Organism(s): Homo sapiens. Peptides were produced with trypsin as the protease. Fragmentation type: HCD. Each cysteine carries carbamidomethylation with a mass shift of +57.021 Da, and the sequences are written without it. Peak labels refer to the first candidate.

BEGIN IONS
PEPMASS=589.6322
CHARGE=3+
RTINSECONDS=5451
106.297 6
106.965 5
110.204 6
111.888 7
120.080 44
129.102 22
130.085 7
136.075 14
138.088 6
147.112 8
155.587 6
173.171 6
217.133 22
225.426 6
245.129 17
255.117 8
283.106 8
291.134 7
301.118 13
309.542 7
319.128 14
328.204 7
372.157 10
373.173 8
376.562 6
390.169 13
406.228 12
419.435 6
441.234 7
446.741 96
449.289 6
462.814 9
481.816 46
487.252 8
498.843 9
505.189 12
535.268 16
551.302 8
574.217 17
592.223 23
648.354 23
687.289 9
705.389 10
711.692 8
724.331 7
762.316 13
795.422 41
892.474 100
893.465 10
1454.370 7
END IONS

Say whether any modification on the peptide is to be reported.
Yes, the peptide carries acetylation on the N-terminus.

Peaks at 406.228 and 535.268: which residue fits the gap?
The gap equals 129.040 and corresponds to glutamate (E), which has a residue mass of 129.043.

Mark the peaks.
- y1, 147.112
- y4, 406.228
- y5, 535.268
- y6, 648.354
- y7, 795.422
- y8, 892.474
- y8^2, 446.741
- b2, 319.128
- b3, 390.169
- b4, 505.189
- b5, 592.223
- y1-H2O, 129.102
- y1-NH3, 130.085
- b2-H2O, 301.118
- b3-H2O, 372.157
- b5-H2O, 574.217
- b6-H2O, 687.289
- a2, 291.134
- internal PF-CO, 217.133
- internal PF, 245.129
- internal DSLG, 373.173
- internal PFLE, 487.252
- imm(F), 120.080

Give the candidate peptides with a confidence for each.
  [Acetyl]-EFADSLGIPFLETSAK [high]

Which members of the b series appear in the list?
b2, b3, b4 and b5.